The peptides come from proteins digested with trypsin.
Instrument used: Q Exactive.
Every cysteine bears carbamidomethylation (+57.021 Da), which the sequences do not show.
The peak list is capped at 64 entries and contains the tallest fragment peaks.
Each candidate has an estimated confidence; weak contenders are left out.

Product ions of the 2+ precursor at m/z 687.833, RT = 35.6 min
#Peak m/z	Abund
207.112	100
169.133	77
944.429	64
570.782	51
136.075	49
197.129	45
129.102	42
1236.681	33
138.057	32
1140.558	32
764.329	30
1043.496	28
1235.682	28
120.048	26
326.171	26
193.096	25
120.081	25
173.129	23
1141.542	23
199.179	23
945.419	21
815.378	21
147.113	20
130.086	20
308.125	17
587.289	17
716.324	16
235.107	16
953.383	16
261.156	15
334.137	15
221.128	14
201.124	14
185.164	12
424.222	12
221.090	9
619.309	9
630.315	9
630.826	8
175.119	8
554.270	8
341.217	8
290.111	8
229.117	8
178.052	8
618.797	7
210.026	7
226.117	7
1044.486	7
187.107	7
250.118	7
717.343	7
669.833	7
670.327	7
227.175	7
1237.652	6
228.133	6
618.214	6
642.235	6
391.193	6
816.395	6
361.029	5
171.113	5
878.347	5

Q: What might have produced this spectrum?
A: SFPVEVEYYNK
Assignment confidence: 99%
Close rivals: n/a

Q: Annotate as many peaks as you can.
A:
a2: 207.112
y7: 944.429
y9^2: 570.782
imm Y: 136.075
y1-H2O: 129.102
y9: 1140.558
y8: 1043.496
int PVE: 326.171
imm F: 120.081
y1: 147.113
y1-NH3: 130.086
y4: 587.289
y5: 716.324
b2: 235.107
y2: 261.156
y3: 424.222
int PVEVEY: 717.343

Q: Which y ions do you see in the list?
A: y1, y2, y3, y4, y5, y7, y8 and y9.

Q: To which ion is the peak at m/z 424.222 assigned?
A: The ion y3 accounts for m/z 424.222: the last 3 residues (YNK), charge 1+.

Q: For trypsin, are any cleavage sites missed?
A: None were missed.